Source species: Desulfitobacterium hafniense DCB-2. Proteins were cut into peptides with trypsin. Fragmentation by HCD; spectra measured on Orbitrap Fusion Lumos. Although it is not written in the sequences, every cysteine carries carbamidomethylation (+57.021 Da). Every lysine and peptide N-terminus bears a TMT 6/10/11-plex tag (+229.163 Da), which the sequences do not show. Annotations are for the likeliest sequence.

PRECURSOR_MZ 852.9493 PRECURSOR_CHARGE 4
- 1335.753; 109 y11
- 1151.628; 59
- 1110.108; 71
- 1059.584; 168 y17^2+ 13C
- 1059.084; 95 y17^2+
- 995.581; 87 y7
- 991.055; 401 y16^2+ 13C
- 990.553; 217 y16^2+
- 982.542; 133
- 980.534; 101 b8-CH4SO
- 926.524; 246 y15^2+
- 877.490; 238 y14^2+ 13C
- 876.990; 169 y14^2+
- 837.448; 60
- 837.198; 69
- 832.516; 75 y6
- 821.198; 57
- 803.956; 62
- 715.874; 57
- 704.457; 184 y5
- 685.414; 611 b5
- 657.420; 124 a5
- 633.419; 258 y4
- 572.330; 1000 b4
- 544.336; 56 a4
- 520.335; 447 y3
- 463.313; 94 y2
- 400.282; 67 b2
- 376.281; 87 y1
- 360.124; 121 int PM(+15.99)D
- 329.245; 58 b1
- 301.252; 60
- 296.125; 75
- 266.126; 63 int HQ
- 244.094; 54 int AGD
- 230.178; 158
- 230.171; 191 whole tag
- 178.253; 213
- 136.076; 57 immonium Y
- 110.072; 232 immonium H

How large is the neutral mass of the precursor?
Mass (neutral) 3407.768 Da, computed as (m/z − 1.00728) × 4.

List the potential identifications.
VAGDIPM(+15.99)DM(+15.99)THQVFNRPGSVYQALGSK - 0.99